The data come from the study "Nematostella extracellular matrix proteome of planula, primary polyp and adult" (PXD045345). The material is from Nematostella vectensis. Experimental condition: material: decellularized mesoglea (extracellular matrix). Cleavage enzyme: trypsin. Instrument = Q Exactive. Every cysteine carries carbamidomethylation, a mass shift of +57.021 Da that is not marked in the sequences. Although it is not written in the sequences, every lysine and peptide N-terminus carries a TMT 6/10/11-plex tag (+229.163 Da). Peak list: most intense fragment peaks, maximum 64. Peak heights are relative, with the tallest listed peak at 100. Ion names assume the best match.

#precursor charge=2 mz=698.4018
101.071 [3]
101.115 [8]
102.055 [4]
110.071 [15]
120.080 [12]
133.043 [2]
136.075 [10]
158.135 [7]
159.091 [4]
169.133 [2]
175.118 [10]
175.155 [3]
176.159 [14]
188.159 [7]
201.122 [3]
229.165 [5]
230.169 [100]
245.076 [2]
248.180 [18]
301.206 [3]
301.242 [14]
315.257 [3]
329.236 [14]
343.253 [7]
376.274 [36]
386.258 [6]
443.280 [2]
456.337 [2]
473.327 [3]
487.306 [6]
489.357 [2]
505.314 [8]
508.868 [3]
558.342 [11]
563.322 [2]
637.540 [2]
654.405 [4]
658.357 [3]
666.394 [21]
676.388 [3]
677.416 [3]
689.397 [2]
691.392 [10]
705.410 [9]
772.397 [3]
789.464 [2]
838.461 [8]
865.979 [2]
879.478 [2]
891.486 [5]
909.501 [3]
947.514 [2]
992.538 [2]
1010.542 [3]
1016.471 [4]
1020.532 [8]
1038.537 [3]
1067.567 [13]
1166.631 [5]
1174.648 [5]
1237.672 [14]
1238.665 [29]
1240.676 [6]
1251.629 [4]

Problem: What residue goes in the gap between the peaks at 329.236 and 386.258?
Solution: Spacing 57.022 -> glycine (G), residue mass 57.021.

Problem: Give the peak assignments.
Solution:
376.27: y1 +K
505.31: y2 +E
691.39: y3 +W
838.46: y4 +F
909.50: y5 +A
1010.54: y6 +T
1067.57: y7 +G
329.24: b1 +V
386.26: b2 +G
487.31: b3 +T
558.34: b4 +A
705.41: b5 +F
891.49: b6 +W
1020.53: b7 +E
992.54: y6-H2O
301.24: a1
677.42: a5
689.40: precursor-H2O++
102.06: immonium E
120.08: immonium F
159.09: immonium W
230.17: tag ion

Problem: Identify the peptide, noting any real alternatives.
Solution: VGTAFWEK - almost certain

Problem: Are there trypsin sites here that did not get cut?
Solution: None.

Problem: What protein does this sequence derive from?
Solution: Glutathione transferase (NEMVEDRAFT_v1g192646, A7SR87), residues 106 to 113.